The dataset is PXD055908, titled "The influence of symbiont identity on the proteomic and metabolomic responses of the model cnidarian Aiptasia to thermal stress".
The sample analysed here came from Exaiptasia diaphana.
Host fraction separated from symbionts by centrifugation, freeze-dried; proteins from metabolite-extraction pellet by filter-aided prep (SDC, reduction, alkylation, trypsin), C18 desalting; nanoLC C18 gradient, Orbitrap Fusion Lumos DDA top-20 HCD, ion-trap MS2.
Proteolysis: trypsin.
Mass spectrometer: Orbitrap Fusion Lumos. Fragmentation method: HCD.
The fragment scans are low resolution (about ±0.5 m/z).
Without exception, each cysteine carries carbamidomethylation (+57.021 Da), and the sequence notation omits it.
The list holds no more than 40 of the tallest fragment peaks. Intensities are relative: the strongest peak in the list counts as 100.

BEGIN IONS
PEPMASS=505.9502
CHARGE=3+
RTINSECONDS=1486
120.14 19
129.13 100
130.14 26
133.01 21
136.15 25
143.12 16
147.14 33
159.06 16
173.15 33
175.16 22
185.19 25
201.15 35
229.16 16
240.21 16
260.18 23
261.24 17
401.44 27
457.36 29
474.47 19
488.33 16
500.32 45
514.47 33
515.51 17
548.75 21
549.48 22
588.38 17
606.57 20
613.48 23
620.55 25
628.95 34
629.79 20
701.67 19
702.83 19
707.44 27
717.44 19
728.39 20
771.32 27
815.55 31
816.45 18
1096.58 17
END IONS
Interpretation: EKEDAKSDVLILR
How sure: 99%
Modifications: none; Monoisotopic mass: 1514.8304 Da; Mass error: -1.1 ppm; Explained intensity: 29%; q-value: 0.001; Measured neutral mass: 1514.829 Da; Stretches of unproven order: E1-K6
Assignments:
m/z 175.16: y1
m/z 401.44: y3
m/z 201.15: y3^2
m/z 514.47: y4
m/z 613.48: y5
m/z 728.39: y6
m/z 815.55: y7
m/z 240.21: b2-H2O
m/z 549.48: b10-H2O^2
m/z 500.32: prec-H2O^3
m/z 816.45: y7 13C